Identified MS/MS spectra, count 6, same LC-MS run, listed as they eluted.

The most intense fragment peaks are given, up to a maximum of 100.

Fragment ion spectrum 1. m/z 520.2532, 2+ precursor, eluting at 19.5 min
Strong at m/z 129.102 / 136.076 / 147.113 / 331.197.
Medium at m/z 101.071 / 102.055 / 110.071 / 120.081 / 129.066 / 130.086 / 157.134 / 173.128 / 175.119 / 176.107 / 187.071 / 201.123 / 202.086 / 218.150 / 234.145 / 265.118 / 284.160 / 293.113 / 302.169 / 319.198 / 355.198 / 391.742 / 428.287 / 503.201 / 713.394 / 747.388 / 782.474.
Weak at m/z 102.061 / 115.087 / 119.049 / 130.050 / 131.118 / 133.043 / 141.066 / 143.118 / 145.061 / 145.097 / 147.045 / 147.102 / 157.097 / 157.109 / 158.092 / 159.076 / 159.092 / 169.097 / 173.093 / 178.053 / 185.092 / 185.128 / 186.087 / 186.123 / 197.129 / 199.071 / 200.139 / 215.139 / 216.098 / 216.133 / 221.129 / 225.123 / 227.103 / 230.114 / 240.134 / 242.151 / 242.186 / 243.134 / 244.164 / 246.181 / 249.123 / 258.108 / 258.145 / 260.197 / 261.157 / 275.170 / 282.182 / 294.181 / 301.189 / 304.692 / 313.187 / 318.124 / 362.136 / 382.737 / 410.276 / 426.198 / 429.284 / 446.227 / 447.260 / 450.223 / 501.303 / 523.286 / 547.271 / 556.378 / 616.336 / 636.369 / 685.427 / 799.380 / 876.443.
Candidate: YESLTDPSK
Reliability: good
Cleavages seen: 6 of 8
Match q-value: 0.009
Peak identities: y1 = 147.113; y2 = 234.145; y3 = 331.197; y4 = 446.227; y5 = 547.271; y7 = 747.388; b2 = 293.113; y1-H2O = 129.102; y1-NH3 = 130.086; y2-H2O = 216.133; y3-H2O = 313.187; b3-H2O = 362.136; a2 = 265.118; SLT-H2O internal = 284.160; SLT internal = 302.169; Imm-E = 102.055; Imm-Y = 136.076

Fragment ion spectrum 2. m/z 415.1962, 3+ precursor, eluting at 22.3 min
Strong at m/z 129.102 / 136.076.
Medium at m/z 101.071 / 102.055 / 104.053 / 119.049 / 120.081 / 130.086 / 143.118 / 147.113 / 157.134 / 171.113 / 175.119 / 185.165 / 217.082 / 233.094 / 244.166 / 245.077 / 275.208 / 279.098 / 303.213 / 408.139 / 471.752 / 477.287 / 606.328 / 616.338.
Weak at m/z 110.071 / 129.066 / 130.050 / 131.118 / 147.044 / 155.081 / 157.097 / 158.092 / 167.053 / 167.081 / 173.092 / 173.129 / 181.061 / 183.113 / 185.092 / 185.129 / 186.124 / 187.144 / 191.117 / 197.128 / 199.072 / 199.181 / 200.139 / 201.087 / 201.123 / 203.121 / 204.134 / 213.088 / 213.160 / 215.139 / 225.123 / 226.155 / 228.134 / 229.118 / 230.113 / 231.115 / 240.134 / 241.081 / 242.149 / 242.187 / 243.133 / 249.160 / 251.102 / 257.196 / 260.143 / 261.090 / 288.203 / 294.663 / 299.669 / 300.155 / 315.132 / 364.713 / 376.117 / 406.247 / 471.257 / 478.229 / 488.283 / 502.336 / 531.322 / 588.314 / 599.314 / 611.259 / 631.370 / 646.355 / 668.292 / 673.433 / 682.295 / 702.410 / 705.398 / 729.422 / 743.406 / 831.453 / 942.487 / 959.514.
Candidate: YDEMVEAMKK
Reliability: firm
Cleavages seen: 8 of 9
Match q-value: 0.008
Peak identities: y1 = 147.113; y2 = 275.208; y3 = 406.247; y4 = 477.287; y5 = 606.328; y6 = 705.398; b2 = 279.098; b3 = 408.139; y1-H2O = 129.102; y1-NH3 = 130.086; y2-H2O = 257.196; y5-H2O = 588.314; y5-H2O++ = 294.663; b2-H2O = 261.090; a2 = 251.102; VEA internal = 300.155; DEM internal = 376.117; Imm-E = 102.055; Imm-M = 104.053; Imm-Y = 136.076

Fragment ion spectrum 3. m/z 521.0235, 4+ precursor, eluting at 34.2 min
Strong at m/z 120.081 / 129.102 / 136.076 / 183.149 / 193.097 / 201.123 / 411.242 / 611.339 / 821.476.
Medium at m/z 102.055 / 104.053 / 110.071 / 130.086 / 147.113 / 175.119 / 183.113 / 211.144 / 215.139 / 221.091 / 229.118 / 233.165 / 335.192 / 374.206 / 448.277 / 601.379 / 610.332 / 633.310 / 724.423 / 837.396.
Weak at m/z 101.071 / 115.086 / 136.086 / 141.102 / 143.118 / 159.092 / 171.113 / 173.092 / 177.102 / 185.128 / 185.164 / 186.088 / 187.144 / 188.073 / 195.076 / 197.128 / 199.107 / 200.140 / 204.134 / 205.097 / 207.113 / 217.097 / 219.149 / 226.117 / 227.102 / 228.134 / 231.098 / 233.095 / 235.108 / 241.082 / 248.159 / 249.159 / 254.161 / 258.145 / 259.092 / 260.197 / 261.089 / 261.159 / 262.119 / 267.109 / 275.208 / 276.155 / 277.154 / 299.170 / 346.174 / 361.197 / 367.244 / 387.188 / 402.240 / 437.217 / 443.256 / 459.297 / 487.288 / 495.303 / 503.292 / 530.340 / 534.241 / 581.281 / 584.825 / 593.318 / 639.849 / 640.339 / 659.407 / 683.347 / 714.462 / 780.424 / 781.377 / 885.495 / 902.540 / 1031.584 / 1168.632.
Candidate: DLEEANIQHESTLANLRK
Reliability: good
Cleavages seen: 8 of 17
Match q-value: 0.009
Peak identities: y1 = 147.113; y4 = 530.340; y5 = 601.379; y6 = 714.462; y8 = 902.540; y9 = 1031.584; y10 = 1168.632; y10++ = 584.825; b2 = 229.118; y1-H2O = 129.102; y1-NH3 = 130.086; y3-NH3++ = 200.140; y11-H2O++ = 639.849; y11-NH3++ = 640.339; a2 = 201.123; Imm-Q = 101.071; Imm-E = 102.055; Imm-H = 110.071

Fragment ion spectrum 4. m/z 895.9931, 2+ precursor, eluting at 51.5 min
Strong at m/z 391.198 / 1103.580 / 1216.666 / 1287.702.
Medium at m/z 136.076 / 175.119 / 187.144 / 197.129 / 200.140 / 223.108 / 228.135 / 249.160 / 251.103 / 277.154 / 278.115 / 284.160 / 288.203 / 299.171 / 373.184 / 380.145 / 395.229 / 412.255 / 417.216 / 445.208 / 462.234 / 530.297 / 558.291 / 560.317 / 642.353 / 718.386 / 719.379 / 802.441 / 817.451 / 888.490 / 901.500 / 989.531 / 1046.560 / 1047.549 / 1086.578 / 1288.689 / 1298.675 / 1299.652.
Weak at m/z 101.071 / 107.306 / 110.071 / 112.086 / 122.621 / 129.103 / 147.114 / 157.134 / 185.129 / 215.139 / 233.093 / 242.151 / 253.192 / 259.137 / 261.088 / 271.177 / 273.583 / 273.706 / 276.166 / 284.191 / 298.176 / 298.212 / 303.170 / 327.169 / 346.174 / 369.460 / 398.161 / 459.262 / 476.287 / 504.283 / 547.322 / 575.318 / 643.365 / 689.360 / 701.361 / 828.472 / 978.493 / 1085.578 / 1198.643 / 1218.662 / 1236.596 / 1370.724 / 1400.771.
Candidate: VYQLALGGTAVGTGLNTR
Reliability: firm
Cleavages seen: 13 of 17
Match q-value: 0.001
Peak identities: y1 = 175.119; y2 = 276.166; y5 = 560.317; y7 = 718.386; y8 = 817.451; y9 = 888.490; y10 = 989.531; y11 = 1046.560; y12 = 1103.580; y13 = 1216.666; y14 = 1287.702; b3 = 391.198; b4 = 504.283; b5 = 575.318; b8 = 802.441; b14 = 1288.689; y2-NH3 = 259.137; y7-NH3 = 701.361; y12-H2O = 1085.578; y13-H2O = 1198.643; b3-H2O = 373.184; b5-NH3 = 558.291; a4 = 476.287; a5 = 547.322; LA-CO internal = 157.134; LA internal = 185.129; LN-CO internal = 200.140; LN internal = 228.135; QL internal = 242.151; LAL internal = 298.212; ALGG internal = 299.171; Imm-Q = 101.071; Imm-R-NH3 = 112.086; Imm-Y = 136.076

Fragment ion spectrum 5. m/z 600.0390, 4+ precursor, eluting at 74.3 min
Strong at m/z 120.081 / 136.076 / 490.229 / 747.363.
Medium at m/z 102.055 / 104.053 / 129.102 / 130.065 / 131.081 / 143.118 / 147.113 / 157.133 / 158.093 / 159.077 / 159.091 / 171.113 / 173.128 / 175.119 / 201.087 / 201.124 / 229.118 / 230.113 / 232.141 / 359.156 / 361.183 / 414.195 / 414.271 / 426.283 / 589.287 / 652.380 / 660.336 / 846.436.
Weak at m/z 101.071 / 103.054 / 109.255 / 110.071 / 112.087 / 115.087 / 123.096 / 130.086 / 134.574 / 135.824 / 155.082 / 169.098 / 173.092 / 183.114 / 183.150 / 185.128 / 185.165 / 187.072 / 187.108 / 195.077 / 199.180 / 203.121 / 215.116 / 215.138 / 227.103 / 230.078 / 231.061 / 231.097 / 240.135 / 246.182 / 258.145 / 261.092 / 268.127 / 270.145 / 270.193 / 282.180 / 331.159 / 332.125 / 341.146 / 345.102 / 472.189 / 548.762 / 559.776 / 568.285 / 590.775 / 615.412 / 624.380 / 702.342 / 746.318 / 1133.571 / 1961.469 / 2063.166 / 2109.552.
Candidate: SAAEMVLADDNFSSIVSAVEEGR
Reliability: firm
Cleavages seen: 13 of 22
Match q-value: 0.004
Peak identities: y1 = 175.119; y2 = 232.141; y3 = 361.183; y4 = 490.229; y5 = 589.287; y6 = 660.336; y7 = 747.363; y8 = 846.436; y11 = 1133.571; b2 = 159.077; b3 = 230.113; b4 = 359.156; b7 = 702.342; y1-NH3 = 158.093; y2-NH3 = 215.116; b4-H2O = 341.146; b5-H2O = 472.189; a2 = 131.081; a4 = 331.159; AV-CO internal = 143.118; LA-CO internal = 157.133; VS-H2O internal = 169.098; AV internal = 171.113; AE-CO internal = 173.092; SI-CO internal = 173.128; SI-H2O internal = 183.114; LA internal = 185.128; AD internal = 187.072; VS internal = 187.108; AE internal = 201.087; SI internal = 201.124; VE internal = 229.118; DN internal = 230.078; DD internal = 231.061; VSA-H2O internal = 240.135; VSA internal = 258.145; EM internal = 261.092; AEM internal = 332.125; DDN internal = 345.102; Imm-E = 102.055; Imm-M = 104.053; Imm-R-NH3 = 112.087; Imm-F = 120.081

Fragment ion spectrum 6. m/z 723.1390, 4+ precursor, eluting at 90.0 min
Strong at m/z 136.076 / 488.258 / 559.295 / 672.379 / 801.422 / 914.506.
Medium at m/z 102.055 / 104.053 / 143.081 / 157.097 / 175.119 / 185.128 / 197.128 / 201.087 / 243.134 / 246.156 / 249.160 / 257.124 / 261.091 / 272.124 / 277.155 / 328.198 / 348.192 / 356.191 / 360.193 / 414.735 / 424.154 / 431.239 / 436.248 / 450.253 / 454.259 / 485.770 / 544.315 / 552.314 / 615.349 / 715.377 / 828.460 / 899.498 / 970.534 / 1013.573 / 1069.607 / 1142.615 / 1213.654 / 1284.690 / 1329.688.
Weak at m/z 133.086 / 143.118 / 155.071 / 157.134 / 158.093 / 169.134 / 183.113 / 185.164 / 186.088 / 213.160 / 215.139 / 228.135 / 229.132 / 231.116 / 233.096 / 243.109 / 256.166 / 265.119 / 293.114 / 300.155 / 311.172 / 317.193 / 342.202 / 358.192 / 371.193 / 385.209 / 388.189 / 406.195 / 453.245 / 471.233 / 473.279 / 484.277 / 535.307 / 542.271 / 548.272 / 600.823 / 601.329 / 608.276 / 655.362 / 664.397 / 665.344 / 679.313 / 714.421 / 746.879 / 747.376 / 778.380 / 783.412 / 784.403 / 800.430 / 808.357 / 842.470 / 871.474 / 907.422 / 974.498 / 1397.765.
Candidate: VGAGAPVYLAAVMEYLAAEVLELAGNAAR
Reliability: firm
Cleavages seen: 25 of 28
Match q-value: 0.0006
Peak identities: y1 = 175.119; y2 = 246.156; y3 = 317.193; y4 = 431.239; y5 = 488.258; y6 = 559.295; y7 = 672.379; y8 = 801.422; y9 = 914.506; y10 = 1013.573; y11 = 1142.615; y12 = 1213.654; y13 = 1284.690; y14 = 1397.765; b2 = 157.097; b3 = 228.135; b5 = 356.191; b6 = 453.245; b7 = 552.314; b8 = 715.377; b9 = 828.460; b10 = 899.498; b11 = 970.534; b12 = 1069.607; b14 = 1329.688; y1-NH3 = 158.093; y2-NH3 = 229.132; y5-NH3 = 471.233; y6-NH3 = 542.271; y8-H2O = 783.412; a5 = 328.198; AA internal = 143.081; LA-CO internal = 157.134; PV-CO internal = 169.134; LA internal = 185.128; VL-CO internal = 185.164; NA internal = 186.088; PV internal = 197.128; AE internal = 201.087; VL internal = 213.160; LE-CO internal = 215.139; VM internal = 231.116; ME-CO internal = 233.096; AGN internal = 243.109; LE internal = 243.134; YL-CO internal = 249.160; LAA internal = 256.166; NAA internal = 257.124; ME internal = 261.091; EY-CO internal = 265.119; AAE internal = 272.124; YL internal = 277.155; EY internal = 293.114; AEV internal = 300.155; EVL internal = 342.202; YLA internal = 348.192; PVY internal = 360.193; AAEV internal = 371.193; LAAE internal = 385.209; EYL-H2O internal = 388.189; EYL internal = 406.195; MEY internal = 424.154; PVYL internal = 473.279; PVYLA internal = 544.315; PVYLAA internal = 615.349; Imm-E = 102.055; Imm-M = 104.053; Imm-Y = 136.076

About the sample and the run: Digestion protease: trypsin. The spectra come from Q Exactive Plus, and fragmentation was by HCD.